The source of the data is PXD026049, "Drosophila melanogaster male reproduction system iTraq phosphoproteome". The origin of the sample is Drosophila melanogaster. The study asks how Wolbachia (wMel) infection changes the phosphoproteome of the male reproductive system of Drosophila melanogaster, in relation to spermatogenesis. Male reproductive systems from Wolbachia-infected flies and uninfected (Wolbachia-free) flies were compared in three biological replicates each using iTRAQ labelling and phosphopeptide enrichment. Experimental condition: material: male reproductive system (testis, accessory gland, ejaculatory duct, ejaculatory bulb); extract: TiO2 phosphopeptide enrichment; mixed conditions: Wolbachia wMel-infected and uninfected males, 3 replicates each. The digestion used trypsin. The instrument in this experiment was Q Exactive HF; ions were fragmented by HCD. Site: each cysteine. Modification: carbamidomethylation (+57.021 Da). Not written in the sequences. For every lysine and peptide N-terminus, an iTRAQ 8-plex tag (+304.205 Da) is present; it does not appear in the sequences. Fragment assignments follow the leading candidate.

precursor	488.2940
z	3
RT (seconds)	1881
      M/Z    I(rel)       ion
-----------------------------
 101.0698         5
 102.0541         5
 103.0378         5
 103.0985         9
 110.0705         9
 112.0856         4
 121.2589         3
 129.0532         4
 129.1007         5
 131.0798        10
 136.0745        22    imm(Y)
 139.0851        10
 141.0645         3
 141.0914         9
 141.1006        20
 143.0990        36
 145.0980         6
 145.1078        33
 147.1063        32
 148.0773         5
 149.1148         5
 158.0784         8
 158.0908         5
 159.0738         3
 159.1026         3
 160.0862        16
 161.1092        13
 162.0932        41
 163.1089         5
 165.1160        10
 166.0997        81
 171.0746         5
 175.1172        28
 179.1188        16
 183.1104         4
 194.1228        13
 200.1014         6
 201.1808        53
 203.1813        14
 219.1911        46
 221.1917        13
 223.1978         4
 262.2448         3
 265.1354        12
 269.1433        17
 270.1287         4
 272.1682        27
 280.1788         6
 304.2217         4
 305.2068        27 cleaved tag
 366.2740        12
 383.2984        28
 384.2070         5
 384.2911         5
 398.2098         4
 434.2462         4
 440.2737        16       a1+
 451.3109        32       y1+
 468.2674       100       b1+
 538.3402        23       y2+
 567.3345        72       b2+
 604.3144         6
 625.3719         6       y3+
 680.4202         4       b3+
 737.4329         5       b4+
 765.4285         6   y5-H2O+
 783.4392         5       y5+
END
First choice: YVIGTSSK
Reliability: confident, 99%
Could also be: -
Chemical formula: C52[13C]14H111N15[15N]2O19
Precursor error: -3.5 ppm
Explained intensity: 30%
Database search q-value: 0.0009
Protein match: Large ribosomal subunit protein eL6 (RpL6, Q9V9W3)
Residues: 163-170
Precursor neutral mass: 1461.860 Da
Order not shown by the fragments: none